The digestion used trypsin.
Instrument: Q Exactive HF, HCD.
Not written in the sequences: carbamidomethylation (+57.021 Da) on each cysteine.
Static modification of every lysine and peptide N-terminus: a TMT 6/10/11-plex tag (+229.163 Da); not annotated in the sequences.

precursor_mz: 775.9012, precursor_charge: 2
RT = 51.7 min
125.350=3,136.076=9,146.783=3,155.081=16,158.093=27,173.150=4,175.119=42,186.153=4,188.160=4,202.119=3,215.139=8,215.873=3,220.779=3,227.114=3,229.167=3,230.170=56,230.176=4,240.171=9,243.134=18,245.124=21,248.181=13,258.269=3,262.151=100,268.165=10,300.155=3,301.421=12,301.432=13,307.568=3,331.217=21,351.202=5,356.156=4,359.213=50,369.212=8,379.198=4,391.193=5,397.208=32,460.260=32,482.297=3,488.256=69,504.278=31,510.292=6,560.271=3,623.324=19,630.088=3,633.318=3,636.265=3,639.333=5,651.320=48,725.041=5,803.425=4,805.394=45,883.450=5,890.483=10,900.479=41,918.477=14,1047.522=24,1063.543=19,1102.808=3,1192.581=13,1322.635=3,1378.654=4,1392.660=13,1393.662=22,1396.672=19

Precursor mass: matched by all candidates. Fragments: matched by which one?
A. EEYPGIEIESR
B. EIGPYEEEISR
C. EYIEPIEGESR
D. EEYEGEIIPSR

A: EEYPGIEIESR.

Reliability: secure, 99%
Peak labels: 136.076 = immonium Y; 155.081 = PG internal; 158.093 = y(1)-NH3; 175.119 = y(1); 215.139 = IE-CO internal; 230.170 = whole tag; 243.134 = IE internal; 245.124 = y(2)-NH3; 262.151 = y(2); 268.165 = PGI internal; 300.155 = GIE internal; 331.217 = a(1); 359.213 = b(1); 391.193 = y(3); 397.208 = PGIE internal; 460.260 = a(2); 488.256 = b(2); 504.278 = y(4); 510.292 = PGIEI internal; 623.324 = a(3); 633.318 = y(5); 639.333 = PGIEIE internal; 651.320 = b(3); 803.425 = y(7); 805.394 = b(5); 883.450 = y(8)-NH3; 890.483 = a(6); 900.479 = y(8); 918.477 = b(6); 1047.522 = b(7); 1063.543 = y(9); 1192.581 = y(10)